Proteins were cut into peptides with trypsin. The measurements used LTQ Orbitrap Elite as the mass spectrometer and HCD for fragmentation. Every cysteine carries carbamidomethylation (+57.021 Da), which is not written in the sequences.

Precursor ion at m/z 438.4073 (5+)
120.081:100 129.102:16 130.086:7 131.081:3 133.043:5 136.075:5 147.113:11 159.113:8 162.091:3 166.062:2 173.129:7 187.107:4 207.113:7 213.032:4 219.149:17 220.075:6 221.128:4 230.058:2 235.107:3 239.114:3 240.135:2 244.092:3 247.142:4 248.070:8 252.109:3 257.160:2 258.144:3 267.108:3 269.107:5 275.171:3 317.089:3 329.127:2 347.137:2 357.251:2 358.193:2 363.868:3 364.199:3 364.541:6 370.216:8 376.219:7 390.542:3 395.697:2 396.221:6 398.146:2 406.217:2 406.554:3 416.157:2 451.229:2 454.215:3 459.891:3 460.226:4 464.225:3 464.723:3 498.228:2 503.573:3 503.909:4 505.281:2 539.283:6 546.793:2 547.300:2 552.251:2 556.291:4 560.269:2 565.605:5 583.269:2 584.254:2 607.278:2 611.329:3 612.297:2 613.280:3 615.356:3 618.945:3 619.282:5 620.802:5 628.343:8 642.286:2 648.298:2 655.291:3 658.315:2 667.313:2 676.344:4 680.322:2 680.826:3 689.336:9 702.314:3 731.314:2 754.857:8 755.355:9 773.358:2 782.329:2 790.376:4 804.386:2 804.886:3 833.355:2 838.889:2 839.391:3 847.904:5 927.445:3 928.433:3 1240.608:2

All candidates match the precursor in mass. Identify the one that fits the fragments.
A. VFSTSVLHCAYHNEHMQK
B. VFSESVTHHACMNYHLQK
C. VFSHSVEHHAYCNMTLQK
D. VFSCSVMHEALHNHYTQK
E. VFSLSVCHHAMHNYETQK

Answer: D
Matched b and y ions per candidate: 5 for A, 4 for B, 4 for C, 21 for D and 7 for E.

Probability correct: 99%
Matched peaks:
ion	m/z
imm F	120.081
y1-H2O	129.102
y1-NH3	130.086
imm C(cam)	133.043
imm Y	136.075
y1	147.113
int. SV-CO	159.113
int. SV	187.107
int. FS-CO	207.113
a2	219.149
int. SC-CO	220.075
int. SC-H2O	230.058
int. FS	235.107
int. HE-CO	239.114
b2	247.142
int. SC	248.070
int. HN	252.109
y2-H2O	257.160
y2-NH3	258.144
int. HE	267.108
int. MH	269.107
y2	275.171
int. CSV-H2O	329.127
int. CSV	347.137
y3	376.219
y6++	395.697
int. MHE	398.146
int. HEAL	451.229
y11+++	459.891
y11+++ iso1	460.226
y7++	464.225
y7++ iso1	464.723
y12+++	503.573
y12+++ iso1	503.909
y4	539.283
y9++	556.291
y14+++	565.605
y10-NH3++	612.297
y15+++	618.945
y15+++ iso1	619.282
y10++	620.802
y5	676.344
y11-H2O++	680.322
y11-NH3++	680.826
y11++	689.336
y12++	754.857
y12++ iso1	755.355
y6-NH3	773.358
y6	790.376
y13++	804.386
y13++ iso1	804.886
y14-H2O++	838.889
y14-NH3++	839.391
y14++	847.904
y7	927.445
y10	1240.608